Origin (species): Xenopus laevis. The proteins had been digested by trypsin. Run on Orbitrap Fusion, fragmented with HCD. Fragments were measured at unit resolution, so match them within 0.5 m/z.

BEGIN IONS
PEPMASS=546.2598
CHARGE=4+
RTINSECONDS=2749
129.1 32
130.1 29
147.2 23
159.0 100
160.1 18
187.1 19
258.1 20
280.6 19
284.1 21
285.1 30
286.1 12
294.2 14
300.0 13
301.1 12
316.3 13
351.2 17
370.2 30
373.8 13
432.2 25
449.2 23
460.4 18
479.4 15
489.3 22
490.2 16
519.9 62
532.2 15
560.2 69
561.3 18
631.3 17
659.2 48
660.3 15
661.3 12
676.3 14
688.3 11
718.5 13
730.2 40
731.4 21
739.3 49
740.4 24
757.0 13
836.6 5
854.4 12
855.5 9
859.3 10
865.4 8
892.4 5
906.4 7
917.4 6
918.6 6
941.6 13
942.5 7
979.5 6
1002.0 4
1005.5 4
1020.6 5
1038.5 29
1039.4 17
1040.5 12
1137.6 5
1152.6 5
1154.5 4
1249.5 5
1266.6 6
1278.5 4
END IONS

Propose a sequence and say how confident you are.
  HM[Oxidation]FQVAWNNPSDPYKGFK | 99%

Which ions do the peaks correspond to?
147.2 = y1 +K, 294.2 = y2 +F, 351.2 = y3 +G, 479.4 = y4 +K, 739.3 = y6 +PY, 370.2 = y6^2, 854.4 = y7 +D, 1038.5 = y9 +PS, 519.9 = y9^2, 1152.6 = y10 +N, 1266.6 = y11 +N, 285.1 = b2 +HM[Oxidation], 432.2 = b3 +F, 560.2 = b4 +Q, 280.6 = b4^2, 659.2 = b5 +V, 730.2 = b6 +A, 129.1 = y1-H2O, 1020.6 = y9-H2O, 1249.5 = y11-NH3, 532.2 = a4, 631.3 = a5, 159.0 = imm(W), 561.3 = b4+i, 660.3 = b5+i, 731.4 = b6+i, 740.4 = y6+i, 1039.4 = y9+i

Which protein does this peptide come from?
acetyl-CoA carboxylase (LOC108715603, A0A1L8HZX3), residues 1811 to 1828.

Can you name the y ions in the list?
y1, y2, y3, y4, y6, y7, y9, y10 and y11.